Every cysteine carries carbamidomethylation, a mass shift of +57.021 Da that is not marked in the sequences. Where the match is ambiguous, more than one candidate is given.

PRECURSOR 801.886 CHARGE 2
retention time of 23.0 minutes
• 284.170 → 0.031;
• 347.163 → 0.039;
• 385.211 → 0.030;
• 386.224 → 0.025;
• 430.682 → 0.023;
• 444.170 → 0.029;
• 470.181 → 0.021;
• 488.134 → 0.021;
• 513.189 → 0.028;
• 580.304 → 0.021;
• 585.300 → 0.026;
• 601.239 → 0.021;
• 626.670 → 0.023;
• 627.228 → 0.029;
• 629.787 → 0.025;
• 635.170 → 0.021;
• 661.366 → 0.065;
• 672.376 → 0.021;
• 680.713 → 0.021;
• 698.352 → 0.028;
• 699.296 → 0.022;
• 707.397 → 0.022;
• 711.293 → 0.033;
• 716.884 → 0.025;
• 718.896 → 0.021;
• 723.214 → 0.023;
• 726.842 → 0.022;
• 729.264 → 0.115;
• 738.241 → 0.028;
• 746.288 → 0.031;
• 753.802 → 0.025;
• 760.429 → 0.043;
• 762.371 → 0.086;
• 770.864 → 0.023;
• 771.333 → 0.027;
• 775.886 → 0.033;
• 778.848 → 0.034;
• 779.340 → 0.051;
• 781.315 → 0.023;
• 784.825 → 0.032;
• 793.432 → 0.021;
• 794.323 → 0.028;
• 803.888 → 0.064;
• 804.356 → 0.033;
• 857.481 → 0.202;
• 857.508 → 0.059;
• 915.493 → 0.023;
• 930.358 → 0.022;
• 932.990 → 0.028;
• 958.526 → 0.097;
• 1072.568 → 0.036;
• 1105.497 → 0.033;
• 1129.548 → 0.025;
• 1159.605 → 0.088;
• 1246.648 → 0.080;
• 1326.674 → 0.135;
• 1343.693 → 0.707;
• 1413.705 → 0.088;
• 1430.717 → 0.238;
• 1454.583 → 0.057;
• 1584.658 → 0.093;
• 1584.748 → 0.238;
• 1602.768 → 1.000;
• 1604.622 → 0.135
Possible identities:
1. GDSPSSNTPVYITHK	99%
PTMs: none; Elemental formula: C69H107N19O25; Theoretical neutral mass: 1601.7686 Da; Share of listed intensity explained: 64%; Backbone bonds with an ion: 11 of 14; Protein: Fibronectin (fn1b, A0A8C9ZX75); Location: 1590-1604; Stretches of unproven order: G1-D2, Y11-I12, H14-K15
Peak identities:
y2	284.170
y3	385.211
y5	661.366
y6	760.429
y7	857.481
y8	958.526
y9	1072.568
y10	1159.605
y10²⁺	580.304
y11	1246.648
y12	1343.693
y13	1430.717
b5	444.170
b8	746.288
y12-NH3	1326.674
y13-NH3	1413.705
b6-H2O	513.189
b7-H2O	627.228
b8-NH3	729.264
parent	1602.768

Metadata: Proteins were digested with trypsin. Instrument for these spectra: timsTOF Pro.